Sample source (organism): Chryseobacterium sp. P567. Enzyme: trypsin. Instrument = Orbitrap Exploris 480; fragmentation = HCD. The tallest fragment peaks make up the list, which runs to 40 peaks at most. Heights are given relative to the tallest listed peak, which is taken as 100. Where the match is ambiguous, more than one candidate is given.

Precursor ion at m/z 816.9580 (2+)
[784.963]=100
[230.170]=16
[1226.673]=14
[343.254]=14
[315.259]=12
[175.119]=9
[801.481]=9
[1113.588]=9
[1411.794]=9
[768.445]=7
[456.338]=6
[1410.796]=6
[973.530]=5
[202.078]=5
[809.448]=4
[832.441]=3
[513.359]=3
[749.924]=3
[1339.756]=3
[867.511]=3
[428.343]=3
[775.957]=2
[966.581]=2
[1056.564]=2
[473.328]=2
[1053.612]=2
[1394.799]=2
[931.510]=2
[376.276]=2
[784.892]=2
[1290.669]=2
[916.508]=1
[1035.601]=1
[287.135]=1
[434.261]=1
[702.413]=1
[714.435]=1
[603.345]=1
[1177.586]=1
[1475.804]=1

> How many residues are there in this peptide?
The peptide is 13 residues long.

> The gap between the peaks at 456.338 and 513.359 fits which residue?
They sit 57.021 apart, and that matches glycine (G) (residue mass 57.021).

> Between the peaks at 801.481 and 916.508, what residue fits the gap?
The difference is 115.027, which corresponds to aspartate (D), residue mass 115.027.

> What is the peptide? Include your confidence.
[+229.1629]-ILGM[+15.9949]GDVVSLVER
Confidence: good
Alternative assignments: none in contention

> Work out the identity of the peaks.
175.119 = y(1), 603.345 = y(5), 702.413 = y(6), 801.481 = y(7), 916.508 = y(8), 973.530 = y(9), 1177.586 = y(11), 1290.669 = y(12), 343.254 = b(1), 456.338 = b(2), 513.359 = b(3), 832.441 = b(6), 931.510 = b(7), 287.135 = y(2)-17, 1056.564 = y(10)-64, 1113.588 = y(11)-64, 1226.673 = y(12)-64, 768.445 = b(6)-64, 867.511 = b(7)-64, 966.581 = b(8)-64, 1053.612 = b(9)-64, 1394.799 = b(12)-64, 315.259 = a(1), 428.343 = a(2), 784.963 = parent-64^2, 230.170 = whole tag

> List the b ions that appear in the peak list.
b1, b2, b3, b6 and b7.